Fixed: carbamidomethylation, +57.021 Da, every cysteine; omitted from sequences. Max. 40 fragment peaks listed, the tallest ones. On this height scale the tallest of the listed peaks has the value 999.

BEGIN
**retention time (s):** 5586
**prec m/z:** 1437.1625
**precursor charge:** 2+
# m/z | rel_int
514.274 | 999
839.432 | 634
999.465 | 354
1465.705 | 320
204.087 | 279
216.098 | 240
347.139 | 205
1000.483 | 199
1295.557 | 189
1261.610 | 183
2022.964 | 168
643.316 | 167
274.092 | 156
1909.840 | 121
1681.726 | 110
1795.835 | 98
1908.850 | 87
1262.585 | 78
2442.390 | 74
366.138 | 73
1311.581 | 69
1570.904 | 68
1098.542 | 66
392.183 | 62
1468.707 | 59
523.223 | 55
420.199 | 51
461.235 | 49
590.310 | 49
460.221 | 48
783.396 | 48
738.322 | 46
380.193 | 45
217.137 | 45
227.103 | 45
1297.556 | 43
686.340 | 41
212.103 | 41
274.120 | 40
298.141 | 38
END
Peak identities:
* 514.274 = y4
* 643.316 = y5 +E
* 839.432 = y7 +PV
* 999.465 = y8 +C
* 1098.542 = y9 +V
* 1261.610 = y10 +Y
* 1465.705 = y12 +GF
* 1909.840 = y16
* 2022.964 = y17 +I
* 216.098 = b2 +SQ
* 347.139 = b3 +M
* 460.221 = b4 +I
* 738.322 = b6 +YD
* 1262.585 = b11-H2O
* 227.103 = internal-EP
* 392.183 = internal-IYD
* 523.223 = internal-MIYD
Potential peptides:
#1 SQMIYDIIDNSQGFYVCPVEPQNR - 0.99
Calculated mass: 2872.3160 Da; Share of listed intensity explained: 66%; Bond coverage: 13 of 23; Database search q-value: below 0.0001; Order taken from the database: S1-Q2, Y5-D6, D9-Q12, G13-F14, P18-V19, P21-R24

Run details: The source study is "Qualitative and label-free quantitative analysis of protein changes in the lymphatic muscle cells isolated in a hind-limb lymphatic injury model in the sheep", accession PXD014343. The origin of the sample is Ovis aries. The sample: material: primary lymphatic muscle cells (cultured); medium: DMEM high glucose with 10% fetal bovine serum; pooling: cells pooled from three sheep by leg of origin. Digestion: trypsin. Recorded on Q Exactive.